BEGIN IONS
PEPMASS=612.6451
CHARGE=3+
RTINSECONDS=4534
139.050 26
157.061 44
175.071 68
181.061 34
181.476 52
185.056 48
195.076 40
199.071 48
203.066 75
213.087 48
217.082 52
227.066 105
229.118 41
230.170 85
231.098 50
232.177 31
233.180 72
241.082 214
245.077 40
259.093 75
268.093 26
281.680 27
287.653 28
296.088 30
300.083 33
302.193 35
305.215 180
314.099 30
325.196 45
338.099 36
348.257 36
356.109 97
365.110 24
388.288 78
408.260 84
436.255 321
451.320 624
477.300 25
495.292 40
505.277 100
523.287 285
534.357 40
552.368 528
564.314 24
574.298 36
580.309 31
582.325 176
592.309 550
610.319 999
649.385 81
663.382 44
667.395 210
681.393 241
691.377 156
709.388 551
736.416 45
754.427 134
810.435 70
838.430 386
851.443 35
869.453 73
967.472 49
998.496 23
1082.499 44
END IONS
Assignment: [TMTpro]-MSSVEEDSDTK[TMTpro]
Estimated confidence: secure, 99%
Mass error: +1.0 ppm
Explained intensity: 87%
Bond coverage: 10 of 10
Protein match: Scaffold attachment factor B1 (Safb, D3YXK2)
Residues: 404-414
Protein's organism: Mus musculus
Stretches of unproven order: none
Fragment assignments: int(SS-H2O) = 157.061; int(SS) = 175.071; int(DS-H2O) = 185.056; int(DT-H2O) = 199.071; int(DS) = 203.066; int(DT) = 217.082; int(ED-H2O) = 227.066; int(VE) = 229.118; int(EE-CO) = 231.098; int(EE-H2O) = 241.082; int(ED) = 245.077; int(EE) = 259.093; whole tag = 305.215; y_3-H2O^2 = 325.196; a_1 = 408.260; b_1 = 436.255; y_1 = 451.320; a_2 = 495.292; b_2-H2O = 505.277; b_2 = 523.287; y_2-H2O = 534.357; y_2 = 552.368; a_3 = 582.325; b_3-H2O = 592.309; b_3 = 610.319; y_3-H2O = 649.385; y_3 = 667.395; a_4 = 681.393; b_4-H2O = 691.377; b_4 = 709.388; y_4-H2O = 736.416; y_4 = 754.427; a_5 = 810.435; b_5 = 838.430; y_5-H2O = 851.443; y_5 = 869.453; b_6 = 967.472; y_6 = 998.496; b_7 = 1082.499

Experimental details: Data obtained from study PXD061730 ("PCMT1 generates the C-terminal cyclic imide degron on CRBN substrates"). Species in the dataset: Homo sapiens and Mus musculus. The sample: run type: fraction series; material: hippocampus; tmt channels: wild type and Crbn knockout mice (4 each); fraction: 7. enzyme=trypsin. Fragment spectra were generated by HCD and measured on Orbitrap Eclipse.